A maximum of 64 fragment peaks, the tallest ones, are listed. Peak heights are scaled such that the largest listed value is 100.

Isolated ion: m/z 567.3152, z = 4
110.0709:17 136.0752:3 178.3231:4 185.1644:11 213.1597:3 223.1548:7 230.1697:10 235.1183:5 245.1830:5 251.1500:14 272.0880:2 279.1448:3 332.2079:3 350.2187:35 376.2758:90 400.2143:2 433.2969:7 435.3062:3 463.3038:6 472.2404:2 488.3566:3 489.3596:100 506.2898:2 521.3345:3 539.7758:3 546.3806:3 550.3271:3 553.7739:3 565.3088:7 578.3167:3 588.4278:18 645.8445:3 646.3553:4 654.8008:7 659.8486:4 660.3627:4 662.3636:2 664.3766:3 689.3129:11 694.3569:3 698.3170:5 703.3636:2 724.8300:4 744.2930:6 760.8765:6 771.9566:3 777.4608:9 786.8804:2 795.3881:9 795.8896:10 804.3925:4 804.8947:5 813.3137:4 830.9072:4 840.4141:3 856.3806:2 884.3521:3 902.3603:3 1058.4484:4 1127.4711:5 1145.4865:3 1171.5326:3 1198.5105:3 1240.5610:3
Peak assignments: y2 = 489.3596 | y1 = 376.2758 | b3 = 350.2187 | y3 = 588.4278 | Imm-H = 110.0709 | int(IH) = 251.1500 | a2 = 185.1644 | whole tag = 230.1697 | b15-H2O 2+ isotope = 795.8896 | b7 = 777.4608 | b15-H2O 2+ = 795.3881 | int(IH-CO) = 223.1548 | b4 = 463.3038 | b14 2+ = 760.8765 | b15 2+ isotope = 804.8947 | y2 2+ = 245.1830 | int(PH) = 235.1183 | b15 2+ = 804.3925 | b12 2+ = 659.8486 | b16-H2O 2+ = 830.9072 | b6 = 664.3766 | Imm-Y = 136.0752 | b3-H2O = 332.2079 | b13-H2O 2+ = 694.3569 | a4 = 435.3062 | b11 2+ = 578.3167 | b2 = 213.1597 | b13 2+ = 703.3636 | b9 2+ = 506.2898
Candidates, best first: {"VIHLSNLPHSGYSDSAVLK[+229.1629]": "near certain"}
Elemental formula: C99[13C]4H165N26[15N]O30; Monoisotopic mass: 2265.2320 Da; Error: -0.1 ppm; Share of listed intensity explained: 75%; Bond coverage: 14 of 18; Protein match: Matrin-3 (MATR3, P43243); Taxon: Homo sapiens; Measured neutral mass: 2265.232 Da

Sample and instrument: Biological source: Homo sapiens. Experimental condition: material: cultured cells. The protein sample was treated with trypsin for digestion. Which instrument and fragmentation? Orbitrap Fusion Lumos and HCD.